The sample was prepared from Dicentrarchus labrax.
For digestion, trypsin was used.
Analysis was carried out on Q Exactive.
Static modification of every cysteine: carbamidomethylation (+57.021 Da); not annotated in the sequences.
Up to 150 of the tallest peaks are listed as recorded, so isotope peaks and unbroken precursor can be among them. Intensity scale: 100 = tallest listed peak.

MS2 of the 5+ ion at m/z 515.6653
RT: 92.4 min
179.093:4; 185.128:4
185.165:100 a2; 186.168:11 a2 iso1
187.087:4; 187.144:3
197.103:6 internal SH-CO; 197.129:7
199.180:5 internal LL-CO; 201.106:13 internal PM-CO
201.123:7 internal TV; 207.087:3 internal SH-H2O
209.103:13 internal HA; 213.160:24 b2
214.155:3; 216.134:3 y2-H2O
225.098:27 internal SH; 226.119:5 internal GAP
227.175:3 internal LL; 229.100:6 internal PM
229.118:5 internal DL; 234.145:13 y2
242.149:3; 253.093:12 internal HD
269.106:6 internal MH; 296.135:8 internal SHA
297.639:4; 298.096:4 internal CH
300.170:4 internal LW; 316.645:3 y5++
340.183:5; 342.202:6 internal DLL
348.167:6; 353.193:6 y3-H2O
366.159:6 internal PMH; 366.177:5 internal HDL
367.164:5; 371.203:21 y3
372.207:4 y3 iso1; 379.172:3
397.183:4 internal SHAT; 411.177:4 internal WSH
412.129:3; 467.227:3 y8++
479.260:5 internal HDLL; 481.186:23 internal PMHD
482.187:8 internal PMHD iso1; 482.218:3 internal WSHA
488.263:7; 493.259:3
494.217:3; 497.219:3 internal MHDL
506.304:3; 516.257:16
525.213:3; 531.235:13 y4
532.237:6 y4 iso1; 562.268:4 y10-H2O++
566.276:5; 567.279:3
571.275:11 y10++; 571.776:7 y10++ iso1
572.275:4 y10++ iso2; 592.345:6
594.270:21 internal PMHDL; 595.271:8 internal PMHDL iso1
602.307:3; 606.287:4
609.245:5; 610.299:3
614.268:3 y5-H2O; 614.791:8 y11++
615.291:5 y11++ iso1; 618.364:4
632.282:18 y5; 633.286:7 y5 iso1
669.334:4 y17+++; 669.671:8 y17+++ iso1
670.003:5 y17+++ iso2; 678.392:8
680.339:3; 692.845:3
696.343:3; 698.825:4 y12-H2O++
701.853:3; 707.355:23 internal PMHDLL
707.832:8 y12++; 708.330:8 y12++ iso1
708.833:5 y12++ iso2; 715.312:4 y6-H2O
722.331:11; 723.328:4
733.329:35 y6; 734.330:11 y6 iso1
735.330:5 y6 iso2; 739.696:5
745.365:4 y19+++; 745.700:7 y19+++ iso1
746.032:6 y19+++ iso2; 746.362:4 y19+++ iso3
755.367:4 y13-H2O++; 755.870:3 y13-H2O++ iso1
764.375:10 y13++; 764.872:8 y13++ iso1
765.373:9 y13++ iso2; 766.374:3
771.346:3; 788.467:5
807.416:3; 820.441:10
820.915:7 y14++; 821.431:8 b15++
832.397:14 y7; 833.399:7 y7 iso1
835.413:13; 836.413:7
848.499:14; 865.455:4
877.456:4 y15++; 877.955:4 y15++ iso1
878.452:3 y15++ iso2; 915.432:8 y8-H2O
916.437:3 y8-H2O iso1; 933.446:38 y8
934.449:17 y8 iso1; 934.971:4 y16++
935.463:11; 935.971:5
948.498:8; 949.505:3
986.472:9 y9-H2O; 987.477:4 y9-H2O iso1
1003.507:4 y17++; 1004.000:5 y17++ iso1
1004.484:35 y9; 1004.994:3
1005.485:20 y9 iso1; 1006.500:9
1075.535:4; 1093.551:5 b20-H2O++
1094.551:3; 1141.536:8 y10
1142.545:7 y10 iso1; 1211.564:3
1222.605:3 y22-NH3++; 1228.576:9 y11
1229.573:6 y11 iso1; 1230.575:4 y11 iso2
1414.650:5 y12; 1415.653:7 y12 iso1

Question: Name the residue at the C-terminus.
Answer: Lysine, i.e. K.

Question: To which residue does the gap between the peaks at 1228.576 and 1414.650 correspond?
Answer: Here the gap is 186.074, a match for tryptophan (W) with its residue mass of 186.079.

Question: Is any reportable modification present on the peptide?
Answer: No, nothing to report.

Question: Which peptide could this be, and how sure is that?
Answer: IVGAPMHDLLLWSHATVTTCHSK
Match probability: 99%
Other contenders: none

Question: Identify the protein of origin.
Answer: C-1-tetrahydrofolate synthase, cytoplasmic (A0A8C4EHT1), residues 213 to 235 (shared; other genes: 7).